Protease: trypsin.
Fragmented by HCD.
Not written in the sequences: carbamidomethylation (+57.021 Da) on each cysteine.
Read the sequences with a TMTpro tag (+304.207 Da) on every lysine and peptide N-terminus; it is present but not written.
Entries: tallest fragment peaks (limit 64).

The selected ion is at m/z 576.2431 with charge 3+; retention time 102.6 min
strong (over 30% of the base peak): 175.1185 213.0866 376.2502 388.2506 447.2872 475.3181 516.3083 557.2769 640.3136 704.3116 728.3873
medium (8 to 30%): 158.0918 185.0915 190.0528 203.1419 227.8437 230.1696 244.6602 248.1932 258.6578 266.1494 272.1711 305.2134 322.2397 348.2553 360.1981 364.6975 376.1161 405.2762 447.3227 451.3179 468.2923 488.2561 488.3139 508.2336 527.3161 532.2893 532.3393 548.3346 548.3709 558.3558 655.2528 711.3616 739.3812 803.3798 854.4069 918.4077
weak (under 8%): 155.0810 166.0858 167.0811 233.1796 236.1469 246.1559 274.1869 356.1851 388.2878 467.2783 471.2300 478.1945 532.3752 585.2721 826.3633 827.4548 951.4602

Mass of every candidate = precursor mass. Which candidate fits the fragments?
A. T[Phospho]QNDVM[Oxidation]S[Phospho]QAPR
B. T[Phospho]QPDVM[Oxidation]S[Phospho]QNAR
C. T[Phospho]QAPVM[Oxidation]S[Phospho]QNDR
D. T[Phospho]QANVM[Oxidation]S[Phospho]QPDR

Option: B; peptide: T[Phospho]QPDVM[Oxidation]S[Phospho]QNAR. Looking at matched b and y ions, we get 2 for A, 6 for B, 1 for C and 1 for D.

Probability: 99%
Explained peaks: y1-NH3 (158.0918); y1 (175.1185); y2 (246.1559); cleaved tag (305.2134); y3 (360.1981); y4-NH3 (471.2300); y4 (488.2561); y9-H3PO4++ (508.2336); b2-H3PO4 (516.3083); y5-H3PO4 (557.2769); y5 (655.2528); y6-H3PO4 (704.3116); b4-H3PO4 (728.3873); y7-H3PO4 (803.3798); b4 (826.3633); b5-H3PO4 (827.4548); y8-H3PO4 (918.4077)